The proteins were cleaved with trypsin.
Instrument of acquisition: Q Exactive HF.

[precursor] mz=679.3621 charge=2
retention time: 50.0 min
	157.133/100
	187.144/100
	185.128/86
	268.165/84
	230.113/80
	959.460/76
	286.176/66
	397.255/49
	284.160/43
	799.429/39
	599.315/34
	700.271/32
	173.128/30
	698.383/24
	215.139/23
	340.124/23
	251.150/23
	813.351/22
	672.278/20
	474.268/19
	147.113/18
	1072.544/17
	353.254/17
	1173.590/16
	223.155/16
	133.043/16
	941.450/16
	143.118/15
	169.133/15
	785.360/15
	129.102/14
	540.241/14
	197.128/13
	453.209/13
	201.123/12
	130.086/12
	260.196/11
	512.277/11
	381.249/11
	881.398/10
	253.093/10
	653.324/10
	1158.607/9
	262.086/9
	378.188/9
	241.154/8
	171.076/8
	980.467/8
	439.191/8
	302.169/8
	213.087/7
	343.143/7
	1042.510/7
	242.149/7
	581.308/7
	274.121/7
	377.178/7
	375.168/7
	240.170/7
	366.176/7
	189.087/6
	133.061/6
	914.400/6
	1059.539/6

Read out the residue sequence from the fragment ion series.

The precursor ion (m/z 679.3621, charge 2+) has a neutral mass of 1356.710 Da.

y series (read from the C-terminus; start 19.018, water plus a proton):
y1 147.113: +128.095 = K
y2 260.196: +113.083 = L/I
y3 397.255: +137.059 = H
y4 512.277: +115.022 = D
y5 599.315: +87.038 = S
y6 698.383: +99.068 = V
y7 799.429: +101.046 = T
y8 959.460: +160.031 = C(+57.02)
y9 1072.544: +113.084 = L/I
y10 1173.590: +101.046 = T
Gap from the last y ion to MH+: 184.13 = a gap that may be A + L/I (this step gives no order)

b series, N-terminal end first, starting from the mass of a proton (1.007):
b2 185.128: +184.121 = a gap that may be A + L/I (this step gives no order)
b3 286.176: +101.048 = T

What the steps support is <gap 184.121>TLC(+57.02)TVSDHLK; they leave the rest open. L is written for L/I.

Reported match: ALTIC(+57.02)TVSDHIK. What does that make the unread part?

The gap of 184.121 is AL, calculated 184.121.
Total: 1356.707 Da calculated, 1356.710 Da from the precursor.

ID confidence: confident, 99%
Peak annotations: 157.133 [a2] | 187.144 [int(LT-CO)] | 185.128 [b2] | 268.165 [b3-H2O] | 959.460 [y8] | 286.176 [b3] | 397.255 [y3] | 799.429 [y7] | 599.315 [y5] | 173.128 [int(TV-CO)] | 698.383 [y6] | 215.139 [int(LT)] | 340.124 [int(SDH)] | 251.150 [int(HI)] | 147.113 [y1] | 1072.544 [y9] | 1173.590 [y10] | 223.155 [int(HI-CO)] | 133.043 [imm C(cam)] | 941.450 [y8-H2O] | 129.102 [y1-H2O] | 197.128 [int(LT-H2O)] | 453.209 [int(SDHI)] | 201.123 [int(TV)] | 130.086 [y1-NH3] | 260.196 [y2] | 512.277 [y4] | 381.249 [b4-H2O] | 253.093 [int(DH)] | 262.086 [int(C(+57.02)T)] | 439.191 [int(VSDH)] | 581.308 [y5-H2O] | 274.121 [int(IC(+57.02))] | 375.168 [int(TIC(+57.02))] | 366.176 [int(DHI)]